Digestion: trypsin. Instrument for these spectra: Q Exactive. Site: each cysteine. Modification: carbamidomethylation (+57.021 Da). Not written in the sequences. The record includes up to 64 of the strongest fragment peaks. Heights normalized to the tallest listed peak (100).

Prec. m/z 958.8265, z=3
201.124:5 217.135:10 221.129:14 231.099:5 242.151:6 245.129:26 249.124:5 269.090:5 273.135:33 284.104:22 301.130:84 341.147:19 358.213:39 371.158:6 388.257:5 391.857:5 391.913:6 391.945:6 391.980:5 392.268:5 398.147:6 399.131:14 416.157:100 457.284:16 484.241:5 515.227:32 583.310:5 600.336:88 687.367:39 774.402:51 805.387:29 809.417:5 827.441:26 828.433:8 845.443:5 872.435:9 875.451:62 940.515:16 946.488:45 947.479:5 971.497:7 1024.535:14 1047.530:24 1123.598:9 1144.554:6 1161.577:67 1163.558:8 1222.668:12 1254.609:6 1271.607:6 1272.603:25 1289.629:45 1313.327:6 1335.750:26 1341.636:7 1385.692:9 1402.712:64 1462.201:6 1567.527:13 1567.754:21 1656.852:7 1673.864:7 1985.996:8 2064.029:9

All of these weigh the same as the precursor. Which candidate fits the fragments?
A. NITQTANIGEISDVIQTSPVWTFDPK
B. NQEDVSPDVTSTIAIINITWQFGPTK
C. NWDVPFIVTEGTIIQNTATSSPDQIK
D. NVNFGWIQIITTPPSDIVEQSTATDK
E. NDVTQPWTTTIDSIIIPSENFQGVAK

C (NWDVPFIVTEGTIIQNTATSSPDQIK). Matched b and y ions by option: 0 for A, 0 for B, 16 for C, 0 for D and 1 for E.

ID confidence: firm
Fragment matches: internal-VT at 201.124, internal-PF-CO at 217.135, internal-TE at 231.099, internal-IQ at 242.151, internal-PF at 245.129, a2+ at 273.135, b2-NH3+ at 284.104, b2+ at 301.130, internal-PDQ at 341.147, internal-PFI at 358.213, y3+ at 388.257, b3-H2O+ at 398.147, b3-NH3+ at 399.131, b3+ at 416.157, internal-VPFI at 457.284, b4+ at 515.227, y5-NH3+ at 583.310, y5+ at 600.336, y6+ at 687.367, y7+ at 774.402, y16-H2O++ at 828.433, b7+ at 872.435, y8+ at 875.451, y9+ at 946.488, b8+ at 971.497, y10+ at 1047.530, y21-NH3++ at 1123.598, y11-NH3+ at 1144.554, y11+ at 1161.577, y12-H2O+ at 1271.607, y12-NH3+ at 1272.603, y12+ at 1289.629, b12-H2O+ at 1341.636, y13-NH3+ at 1385.692, y13+ at 1402.712, y16-NH3+ at 1656.852, y16+ at 1673.864, y19-NH3+ at 1985.996